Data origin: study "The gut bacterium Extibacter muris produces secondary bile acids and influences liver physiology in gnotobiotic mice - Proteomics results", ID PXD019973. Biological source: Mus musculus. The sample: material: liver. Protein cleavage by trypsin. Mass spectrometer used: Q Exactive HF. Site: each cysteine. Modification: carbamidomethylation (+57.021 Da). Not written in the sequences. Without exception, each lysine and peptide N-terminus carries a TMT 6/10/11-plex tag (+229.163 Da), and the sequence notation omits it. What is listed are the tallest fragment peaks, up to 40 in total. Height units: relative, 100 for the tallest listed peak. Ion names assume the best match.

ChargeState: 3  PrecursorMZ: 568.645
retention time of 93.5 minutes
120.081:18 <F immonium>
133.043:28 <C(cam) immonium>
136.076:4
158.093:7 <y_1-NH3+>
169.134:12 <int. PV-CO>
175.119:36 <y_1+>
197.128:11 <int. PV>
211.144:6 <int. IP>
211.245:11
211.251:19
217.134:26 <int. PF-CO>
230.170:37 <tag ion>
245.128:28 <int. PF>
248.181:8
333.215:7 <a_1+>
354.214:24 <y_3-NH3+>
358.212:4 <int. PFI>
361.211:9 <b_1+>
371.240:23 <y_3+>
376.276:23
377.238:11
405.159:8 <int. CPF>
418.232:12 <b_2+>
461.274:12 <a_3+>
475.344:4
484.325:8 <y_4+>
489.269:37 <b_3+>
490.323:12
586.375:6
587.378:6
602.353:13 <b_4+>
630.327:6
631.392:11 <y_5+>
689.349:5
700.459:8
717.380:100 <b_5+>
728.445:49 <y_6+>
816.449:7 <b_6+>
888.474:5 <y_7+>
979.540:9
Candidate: MGALDVCPFIPVR
Confidence: 99%
Mods: only the fixed ones
Formula: C74[13C]4H127N18[15N]O19S2
Theoretical neutral mass: 1702.9102 Da
Explained intensity: 80%
Backbone bonds with an ion: 11 of 12
Protein match: Formimidoyltransferase-cyclodeaminase (Ftcd, Q91XD4)
Measured neutral mass: 1702.913 Da
Order taken from the database: P11-V12